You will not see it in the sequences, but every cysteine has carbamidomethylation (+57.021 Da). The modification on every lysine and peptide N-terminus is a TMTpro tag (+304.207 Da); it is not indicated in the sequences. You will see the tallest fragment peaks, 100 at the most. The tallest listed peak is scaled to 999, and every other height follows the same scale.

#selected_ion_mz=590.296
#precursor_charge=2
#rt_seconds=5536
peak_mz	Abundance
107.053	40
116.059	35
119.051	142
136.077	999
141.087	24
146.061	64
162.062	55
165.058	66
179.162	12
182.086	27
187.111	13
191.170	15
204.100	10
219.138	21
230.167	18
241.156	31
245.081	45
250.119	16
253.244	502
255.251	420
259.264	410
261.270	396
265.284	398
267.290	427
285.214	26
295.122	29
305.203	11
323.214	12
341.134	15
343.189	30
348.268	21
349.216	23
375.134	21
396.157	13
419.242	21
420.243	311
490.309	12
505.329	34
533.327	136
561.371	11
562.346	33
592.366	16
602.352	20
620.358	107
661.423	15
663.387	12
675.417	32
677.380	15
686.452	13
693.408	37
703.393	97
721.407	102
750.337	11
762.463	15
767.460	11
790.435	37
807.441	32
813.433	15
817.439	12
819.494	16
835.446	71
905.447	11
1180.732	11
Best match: DISTNYY (fairly confident)
Formula: C47[13C]7H79N9[15N]2O18
Calculated monoisotopic mass: 1178.5780 Da
Explained intensity: 34%
Bond coverage: 5 of 6
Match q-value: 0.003
Cleavage: one end was not made by the enzyme
Annotation: b1 at 420.243, b2 at 533.327, b3 at 620.358, b4 at 721.407, b5 at 835.446, b3-H2O at 602.352, b4-H2O at 703.393, b5-H2O at 817.439, a2 at 505.329, a3 at 592.366, a4 at 693.408, imm. Y at 136.077

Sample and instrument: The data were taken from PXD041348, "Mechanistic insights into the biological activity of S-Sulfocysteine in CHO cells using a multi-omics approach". Species: Cricetulus griseus. Digestion was done with trypsin. MS/MS acquired on timsTOF Pro.